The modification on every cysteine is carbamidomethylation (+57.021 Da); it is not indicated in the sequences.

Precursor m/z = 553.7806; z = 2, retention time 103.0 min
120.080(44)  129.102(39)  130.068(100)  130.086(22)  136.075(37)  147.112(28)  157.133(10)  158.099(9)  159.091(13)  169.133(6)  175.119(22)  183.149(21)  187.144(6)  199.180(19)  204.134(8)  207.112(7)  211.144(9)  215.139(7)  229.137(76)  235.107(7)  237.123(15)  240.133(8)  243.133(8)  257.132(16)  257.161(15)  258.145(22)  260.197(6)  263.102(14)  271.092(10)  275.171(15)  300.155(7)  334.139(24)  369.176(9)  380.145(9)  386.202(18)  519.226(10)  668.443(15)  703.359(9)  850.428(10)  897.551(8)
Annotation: 120.08 (imm. F), 129.10 (y(1)-H2O), 130.09 (y(1)-NH3), 147.11 (y(1)), 229.14 (a(2)), 257.13 (b(2)), 257.16 (y(2)-H2O), 258.15 (y(2)-NH3), 275.17 (y(2)), 300.16 (internal-DAL), 334.14 (internal-FDA), 386.20 (y(3)-H2O), 519.23 (b(4)), 850.43 (y(7))
Possible peptides:
1. [Delta:H(2)C(2)]-VMFDALEQK [90%]
Modifications: an acetaldehyde adduct on the N-terminus
Monoisotopic mass: 1105.5478 Da
Precursor error: -1.0 ppm
Backbone bonds with an ion: 4 of 8
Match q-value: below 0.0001
Source protein: Ubiquitin carboxyl-terminal hydrolase 47 (USP47, Q96K76)
Protein's organism: Homo sapiens
Observed mass: 1105.547 Da
Residues whose order the peaks leave open: V1-M2, F3-D4, A5-E7

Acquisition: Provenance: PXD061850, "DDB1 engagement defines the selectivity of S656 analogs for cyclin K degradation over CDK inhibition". The sample material stems from Homo sapiens. Proteolysis: trypsin. Instrument: Q Exactive HF; fragmentation: HCD.